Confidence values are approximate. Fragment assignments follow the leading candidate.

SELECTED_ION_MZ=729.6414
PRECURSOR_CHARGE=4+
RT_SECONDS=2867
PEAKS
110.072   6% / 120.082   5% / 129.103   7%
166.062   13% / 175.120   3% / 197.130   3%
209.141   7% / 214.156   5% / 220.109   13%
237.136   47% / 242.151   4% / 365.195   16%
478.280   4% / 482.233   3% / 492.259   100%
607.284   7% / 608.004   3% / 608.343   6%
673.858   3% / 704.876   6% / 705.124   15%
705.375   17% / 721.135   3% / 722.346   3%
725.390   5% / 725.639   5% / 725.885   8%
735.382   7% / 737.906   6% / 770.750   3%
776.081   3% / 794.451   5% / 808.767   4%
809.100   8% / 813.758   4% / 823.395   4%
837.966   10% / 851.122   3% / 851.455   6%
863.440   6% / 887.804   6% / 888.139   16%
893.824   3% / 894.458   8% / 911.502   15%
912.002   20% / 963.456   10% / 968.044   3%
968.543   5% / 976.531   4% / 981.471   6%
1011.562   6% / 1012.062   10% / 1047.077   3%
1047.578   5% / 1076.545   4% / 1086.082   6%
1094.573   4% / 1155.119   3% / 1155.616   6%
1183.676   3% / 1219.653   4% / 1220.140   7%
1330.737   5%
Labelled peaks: {"y1 +R": 175.12, "y4 +PGY": 492.26, "y5 +D": 607.28, "y6 +K": 735.38, "y7 +Q": 863.44, "y8 +L": 976.53, "y11^2 +EIQ": 673.86, "y12^2 +K": 737.91, "y13^2 +L": 794.45, "y14^2 +S": 837.97, "y15^2 +F": 911.50, "y15^3": 608.00, "y16^2 +I": 968.04, "y17^2 +S": 1011.56, "y18^2 +A": 1047.08, "y22^3": 851.12, "y24^4 +HQ": 704.88, "b2 +VH": 237.14, "b3 +Q": 365.20, "b4 +L": 478.28, "b6 +ED": 722.35, "b7 +T": 823.40, "b9 +AS": 981.47, "b21^3": 808.77, "b9-18": 963.46, "b9-18^2": 482.23, "b10-18": 1076.55, "a2": 209.14, "parent-17^4": 725.39, "internal-QL-28": 214.16, "internal-QL": 242.15, "Imm-H": 110.07, "Imm-F": 120.08, "y15^3 M+1": 608.34, "y24^4 M+1": 705.12, "y24^4 M+2": 705.38, "parent-17^4 M+1": 725.64, "parent-17^4 M+2": 725.89, "b21^3 M+1": 809.10, "y22^3 M+1": 851.46, "y15^2 M+1": 912.00, "y16^2 M+1": 968.54, "y17^2 M+1": 1012.06, "y18^2 M+1": 1047.58}
Match: VHQLEDTASIFSLKEIQLQKDPGYR
Assignment confidence: 0.99
Competing matches: -
Elemental formula: C130H207N35O41
Monoisotopic mass: 2914.5189 Da
Matched intensity: 78%
Protein: Cyclin-dependent kinase 18 (CDK18, Q07002)
Position in protein: 432-456
Precursor neutral mass: 2914.536 Da

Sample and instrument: The sample comes from Homo sapiens. Digestion enzyme: trypsin. The data were collected using HCD fragmentation.